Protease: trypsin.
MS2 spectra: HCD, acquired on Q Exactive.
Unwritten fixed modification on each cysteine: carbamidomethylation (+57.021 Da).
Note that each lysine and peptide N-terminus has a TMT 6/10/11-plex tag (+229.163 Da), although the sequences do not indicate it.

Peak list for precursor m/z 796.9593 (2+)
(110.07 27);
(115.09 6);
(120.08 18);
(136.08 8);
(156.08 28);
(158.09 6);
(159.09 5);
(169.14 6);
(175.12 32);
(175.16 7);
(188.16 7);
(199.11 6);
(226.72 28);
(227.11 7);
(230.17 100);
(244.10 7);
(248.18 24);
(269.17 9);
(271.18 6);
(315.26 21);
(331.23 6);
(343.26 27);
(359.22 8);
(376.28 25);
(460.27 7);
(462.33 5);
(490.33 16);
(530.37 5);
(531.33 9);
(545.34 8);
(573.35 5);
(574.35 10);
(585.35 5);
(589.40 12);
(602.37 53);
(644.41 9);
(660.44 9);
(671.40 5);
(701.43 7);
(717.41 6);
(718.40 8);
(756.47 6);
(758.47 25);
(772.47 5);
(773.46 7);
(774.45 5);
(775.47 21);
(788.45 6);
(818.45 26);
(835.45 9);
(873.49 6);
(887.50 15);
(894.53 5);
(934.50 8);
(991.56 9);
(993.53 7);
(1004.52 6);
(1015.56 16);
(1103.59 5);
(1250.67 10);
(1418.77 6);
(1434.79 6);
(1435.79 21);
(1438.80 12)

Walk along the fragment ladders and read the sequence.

The precursor ion (m/z 796.9593, charge 2+) has a neutral mass of 1591.904 Da.

We read the y series from the C-terminus, starting from water plus a proton (19.018):
y1 175.12: +156.10 = R
y(n) 602.37: +427.25 = an open gap
y(n) 717.41: +115.04 = a mass that would fit D
y(n) 818.45: +101.04 = T
y(n) 1004.52: +186.07 = a gap consistent with W, or A + D, or E + G
y(n) 1103.59: +99.07 = V
y(n) 1250.67: +147.08 = F
From the final y ion to the whole peptide (MH+): 342.24 = L/I with the terminal +229.16

b series, read from the N-terminus, starting from a proton (1.007):
b1 343.26: +342.25 = L/I with the terminal +229.16
b2 490.33: +147.07 = F
b3 589.40: +99.07 = V
b4 660.44: +71.04 = A
b5 775.47: +115.03 = D
b7 991.56: +216.09 = a gap consistent with D + T, or E + S

Sequence with mass gaps: LFVADT(115.04 Da)(427.25 Da)R. Read L as L or I.

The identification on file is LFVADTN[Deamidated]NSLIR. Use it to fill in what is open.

The gap of 115.04 is N[Deamidated], calculated 115.027.
The gap of 427.25 is NSLI, calculated 427.243.
Total: 1591.877 Da calculated, 1591.904 Da from the precursor.

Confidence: 99%
Fragment matches: 120.08 Imm-F, 158.09 y1-NH3, 175.12 y1, 230.17 tag ion, 271.18 y2-NH3, 315.26 a1, 343.26 b1, 462.33 a2, 490.33 b2, 589.40 b3, 602.37 y5, 660.44 b4, 717.41 y6, 775.47 b5, 788.45 precursor-NH3++, 818.45 y7, 991.56 b7, 1004.52 y9, 1103.59 y10, 1250.67 y11